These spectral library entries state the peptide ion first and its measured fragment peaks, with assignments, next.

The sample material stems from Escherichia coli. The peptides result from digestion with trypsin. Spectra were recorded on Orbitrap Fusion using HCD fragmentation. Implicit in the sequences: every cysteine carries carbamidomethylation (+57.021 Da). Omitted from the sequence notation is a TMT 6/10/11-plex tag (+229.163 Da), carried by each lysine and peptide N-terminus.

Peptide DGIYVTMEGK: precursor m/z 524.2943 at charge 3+
878.487 | 15 "b6"
860.476 | 24 "b6-18"
857.424 | 5
813.478 | 4
794.432 | 16 "y5"
777.439 | 32 "b5"
761.376 | 5
760.372 | 5
749.445 | 6 "a5"
719.470 | 14
713.444 | 11
706.833 | 6
702.403 | 6
699.428 | 7
693.385 | 24 "y4"
685.449 | 6
678.371 | 100 "b4"
671.435 | 4
650.377 | 12 "a4"
643.439 | 4
623.314 | 11
613.825 | 4
600.361 | 28
586.345 | 11
562.345 | 67 "y3"
546.387 | 5
544.336 | 12 "y3-18"
543.339 | 6
529.324 | 5
515.308 | 69 "b3"
487.313 | 21 "a3"
473.803 | 4
447.319 | 15
439.747 | 5
433.303 | 81 "y2"
430.742 | 4
430.256 | 5
421.255 | 4
402.224 | 14 "b2"
400.281 | 5
380.690 | 8
376.281 | 38 "y1"
359.219 | 5
346.176 | 5
345.203 | 5 "b1"
329.244 | 9
301.250 | 7
248.187 | 9
235.119 | 6
233.095 | 9
230.176 | 48
205.100 | 12
201.123 | 6
197.128 | 5
183.112 | 5
181.613 | 8
181.606 | 9
176.166 | 7
175.119 | 13
159.091 | 7
157.097 | 9
136.075 | 27 "imm Y"
120.080 | 10
110.071 | 6
Match probability: 0.99

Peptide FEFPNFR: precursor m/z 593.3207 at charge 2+
1055.492 | 2
1029.529 | 2
1027.497 | 100
1011.518 | 3 "b6"
1010.471 | 12
1009.488 | 2
983.523 | 4 "a6"
956.461 | 11
864.450 | 19 "b5"
836.456 | 4 "a5"
809.394 | 10 "y6"
791.383 | 1 "y6-18"
767.435 | 2
750.408 | 2 "b4"
709.424 | 2
695.426 | 2
680.351 | 23 "y5"
673.905 | 2
663.325 | 4 "y5-17"
653.355 | 42 "b3"
635.345 | 2 "b3-18"
625.361 | 10 "a3"
584.807 | 2 "prec-17(2+)"
584.314 | 3 "prec-18(2+)"
575.281 | 2
572.309 | 1
543.340 | 2
533.283 | 10 "y4"
523.350 | 2
516.256 | 13 "y4-17"
506.287 | 33 "b2"
499.230 | 5
495.224 | 1
481.823 | 1
478.293 | 6 "a2"
473.251 | 2
456.224 | 1
419.204 | 4 "y3-17"
402.177 | 1
377.245 | 10 "b1"
376.282 | 3
376.198 | 2
359.171 | 6 "int(FPN)"
349.250 | 6 "a1"
348.155 | 2
322.187 | 4 "y2"
314.150 | 3
305.161 | 6 "y2-17"
262.155 | 1
248.187 | 1
230.176 | 24
212.103 | 7 "int(PN)"
190.097 | 3
188.166 | 4
181.609 | 3
176.166 | 4
175.119 | 18 "y1"
158.092 | 5 "y1-17"
120.081 | 14 "imm F"
116.071 | 1
115.086 | 1
114.169 | 1
114.165 | 3
112.087 | 2 "imm R-17"
Match probability: 0.99